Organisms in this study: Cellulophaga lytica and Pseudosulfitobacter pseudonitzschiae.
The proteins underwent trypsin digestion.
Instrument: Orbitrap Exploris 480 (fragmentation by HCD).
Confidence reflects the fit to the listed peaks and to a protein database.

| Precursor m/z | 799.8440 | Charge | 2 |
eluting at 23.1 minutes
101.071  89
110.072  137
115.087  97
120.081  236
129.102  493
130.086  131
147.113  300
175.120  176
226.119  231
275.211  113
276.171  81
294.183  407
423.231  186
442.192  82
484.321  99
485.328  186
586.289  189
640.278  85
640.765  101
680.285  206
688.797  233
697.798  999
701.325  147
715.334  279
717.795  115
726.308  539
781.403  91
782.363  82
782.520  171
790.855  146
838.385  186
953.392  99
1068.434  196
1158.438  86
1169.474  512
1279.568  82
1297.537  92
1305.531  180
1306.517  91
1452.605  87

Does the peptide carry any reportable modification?
Nope.

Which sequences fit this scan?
{"FGPQTDDHDYEFK": "99%"}

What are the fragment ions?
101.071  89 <immonium Q>
110.072  137 <immonium H>
115.087  97 <unassigned>
120.081  236 <immonium F>
129.102  493 <y1-H2O>
130.086  131 <y1-NH3>
147.113  300 <y1>
175.120  176 <unassigned>
226.119  231 <internal-PQ>
275.211  113 <unassigned>
276.171  81 <y2-H2O>
294.183  407 <y2>
423.231  186 <y3>
442.192  82 <internal-PQTD>
484.321  99 <unassigned>
485.328  186 <unassigned>
586.289  189 <y4>
640.278  85 <unassigned>
640.765  101 <y10-NH3²⁺>
680.285  206 <unassigned>
688.797  233 <y11-H2O²⁺>
697.798  999 <y11²⁺>
701.325  147 <y5>
715.334  279 <unassigned>
717.795  115 <b12-H2O²⁺>
726.308  539 <y12²⁺>
781.403  91 <unassigned>
782.363  82 <unassigned>
782.520  171 <unassigned>
790.855  146 <unassigned>
838.385  186 <y6>
953.392  99 <y7>
1068.434  196 <y8>
1158.438  86 <b10-H2O>
1169.474  512 <y9>
1279.568  82 <unassigned>
1297.537  92 <y10>
1305.531  180 <unassigned>
1306.517  91 <unassigned>
1452.605  87 <unassigned>

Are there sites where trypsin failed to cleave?
Zero missed sites.

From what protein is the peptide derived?
Translation initiation factor IF-3 (Celly_2406, F0RHF7, Cellulophaga lytica), residues 58 to 70.